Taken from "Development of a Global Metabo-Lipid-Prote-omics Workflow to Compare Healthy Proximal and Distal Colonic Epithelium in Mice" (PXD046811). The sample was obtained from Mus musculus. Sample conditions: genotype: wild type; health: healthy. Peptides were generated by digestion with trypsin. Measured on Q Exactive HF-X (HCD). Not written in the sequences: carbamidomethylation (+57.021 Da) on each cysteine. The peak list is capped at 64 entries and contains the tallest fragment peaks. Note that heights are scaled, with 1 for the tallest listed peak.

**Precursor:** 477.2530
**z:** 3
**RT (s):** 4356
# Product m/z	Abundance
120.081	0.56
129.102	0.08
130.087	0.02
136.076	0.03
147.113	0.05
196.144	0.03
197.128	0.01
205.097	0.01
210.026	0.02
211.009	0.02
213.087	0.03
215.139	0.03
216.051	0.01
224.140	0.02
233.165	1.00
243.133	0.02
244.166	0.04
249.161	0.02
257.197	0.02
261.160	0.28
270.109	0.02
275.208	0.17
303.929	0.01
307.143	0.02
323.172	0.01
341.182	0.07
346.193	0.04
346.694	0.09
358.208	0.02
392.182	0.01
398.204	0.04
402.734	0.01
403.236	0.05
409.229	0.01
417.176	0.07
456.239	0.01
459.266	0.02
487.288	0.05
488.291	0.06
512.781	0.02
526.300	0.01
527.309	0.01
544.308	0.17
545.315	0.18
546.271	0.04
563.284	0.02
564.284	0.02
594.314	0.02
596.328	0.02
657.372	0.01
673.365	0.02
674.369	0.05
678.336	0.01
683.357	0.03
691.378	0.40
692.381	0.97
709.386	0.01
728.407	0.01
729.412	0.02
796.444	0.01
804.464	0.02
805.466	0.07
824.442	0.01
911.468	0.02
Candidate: IEYLDLSHNGLR - very likely, 90%
Modified residues: none
Molecular formula: C63H100N18O20
Monoisotopic mass: 1428.7361 Da
Mass error: +0.7 ppm
Matched intensity: 4%
Protein: Nischarin (Nisch, Q80TM9)
Protein positions: 314-325
Species: Mus musculus
Precursor neutral mass: 1428.737 Da
Order taken from the database: I1-E2, N9-R12
Assigned peaks: 459.266 -> y4, 596.328 -> y5, 683.357 -> y6, 796.444 -> y7, 911.468 -> y8, 456.239 -> y8^2, 512.781 -> y9^2, 594.314 -> y10^2, 243.133 -> b2, 215.139 -> a2, 136.076 -> imm(Y)